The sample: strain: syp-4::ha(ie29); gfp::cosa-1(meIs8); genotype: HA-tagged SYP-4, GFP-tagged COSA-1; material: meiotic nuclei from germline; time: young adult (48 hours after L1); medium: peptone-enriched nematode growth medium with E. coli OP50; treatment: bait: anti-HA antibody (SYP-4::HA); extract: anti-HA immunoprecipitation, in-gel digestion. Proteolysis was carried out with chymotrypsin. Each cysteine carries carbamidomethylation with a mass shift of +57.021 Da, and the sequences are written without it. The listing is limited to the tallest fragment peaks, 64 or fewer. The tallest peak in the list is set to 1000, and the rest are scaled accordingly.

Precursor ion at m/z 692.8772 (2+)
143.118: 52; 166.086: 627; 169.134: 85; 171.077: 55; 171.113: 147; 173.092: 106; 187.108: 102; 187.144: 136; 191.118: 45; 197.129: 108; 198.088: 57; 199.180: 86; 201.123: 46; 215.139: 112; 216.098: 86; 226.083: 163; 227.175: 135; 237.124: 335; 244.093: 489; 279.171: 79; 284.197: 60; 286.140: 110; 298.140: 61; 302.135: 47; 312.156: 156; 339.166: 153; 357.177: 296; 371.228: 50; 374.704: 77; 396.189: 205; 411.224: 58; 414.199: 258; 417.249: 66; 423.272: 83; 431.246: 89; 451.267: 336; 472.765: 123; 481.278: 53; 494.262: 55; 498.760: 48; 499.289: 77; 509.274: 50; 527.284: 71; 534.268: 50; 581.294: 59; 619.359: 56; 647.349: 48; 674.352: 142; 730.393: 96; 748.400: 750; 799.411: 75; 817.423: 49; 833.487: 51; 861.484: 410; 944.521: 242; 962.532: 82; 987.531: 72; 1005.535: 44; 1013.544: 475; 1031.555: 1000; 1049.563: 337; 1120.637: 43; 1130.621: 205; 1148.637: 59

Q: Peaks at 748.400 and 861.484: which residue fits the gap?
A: The step is 113.084; leucine or isoleucine (L/I) has residue mass 113.084 and matches it.

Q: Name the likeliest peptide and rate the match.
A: TIVHPAEITSVAF 0.99

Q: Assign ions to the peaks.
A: 1031.555: b10-H2O; 748.400: b7; 166.086: y1; 861.484: b8; 1049.563: b10; 451.267: b4; 237.124: y2; 944.521: b9-H2O; 1130.621: b11-H2O; 171.113: int. VA; 187.144: a2; 472.765: b9-H2O 2+; 215.139: b2; 197.129: b2-H2O; 187.108: int. SV; 730.393: b7-H2O; 431.246: b8 2+; 423.272: a4; 962.532: b9; 374.704: b7 2+; 298.140: int. PAE; 1148.637: b11; 411.224: int. PAEI; 619.359: b6; 143.118: int. VA-CO; 833.487: a8; 1120.637: a11

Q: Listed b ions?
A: b2, b4, b6, b7, b8, b9, b10 and b11.

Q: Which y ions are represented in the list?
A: y1 and y2.